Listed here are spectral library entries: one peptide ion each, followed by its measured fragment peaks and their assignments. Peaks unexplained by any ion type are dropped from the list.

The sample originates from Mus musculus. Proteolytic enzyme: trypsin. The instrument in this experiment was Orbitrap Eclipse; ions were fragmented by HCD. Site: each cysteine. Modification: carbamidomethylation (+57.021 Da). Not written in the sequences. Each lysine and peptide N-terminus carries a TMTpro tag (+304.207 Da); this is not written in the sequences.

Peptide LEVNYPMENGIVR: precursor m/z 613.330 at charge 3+
136.076 , 47 [Y immonium] / 175.119 , 8 [y(1)+] / 201.105 , 8 [internal-PM-CO] /
229.101 , 3 [internal-PM] / 274.188 , 3 [y(2)+] / 305.214 , 6 [tag ion] /
358.143 , 4 [internal-PME] / 390.304 , 4 [a(1)+] / 418.299 , 20 [b(1)+] /
444.293 , 4 [y(4)+] / 458.240 , 11 [y(8)++] / 519.346 , 6 [a(2)+] /
547.341 , 52 [b(2)+] / 558.336 , 16 [y(5)+] / 618.414 , 4 [a(3)+] /
646.409 , 34 [b(3)+] / 669.367 , 3 [y(6)-H2O+] / 687.378 , 24 [y(6)+] /
732.458 , 8 [a(4)+] / 760.452 , 70 [b(4)+] / 818.419 , 39 [y(7)+] /
895.520 , 7 [a(5)+] / 898.444 , 4 [y(8)-NH3+] / 915.471 , 100 [y(8)+] /
923.515 , 12 [b(5)+] / 1078.534 , 6 [y(9)+]
Est. probability: 0.99

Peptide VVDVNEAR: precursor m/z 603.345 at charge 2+
158.093 , 8 [y(1)-NH3+] / 175.119 , 30 [y(1)+] / 229.130 , 6 [y(2)-NH3+] /
244.093 , 6 [internal-NE] / 246.156 , 49 [y(2)+] / 305.215 , 8 [tag ion] /
376.288 , 9 [a(1)+] / 404.283 , 21 [b(1)+] / 472.215 , 7 [y(4)-NH3+] /
489.242 , 5 [y(4)+] / 503.352 , 12 [b(2)+] / 588.311 , 100 [y(5)+] /
594.340 , 4 [precursor-H2O++] / 618.379 , 55 [b(3)+] / 686.311 , 4 [y(6)-NH3+] /
703.338 , 8 [y(6)+] / 717.448 , 17 [b(4)+] / 802.406 , 19 [y(7)+] /
831.490 , 17 [b(5)+] / 932.538 , 4 [a(6)+] / 960.532 , 21 [b(6)+]
Est. probability: 0.99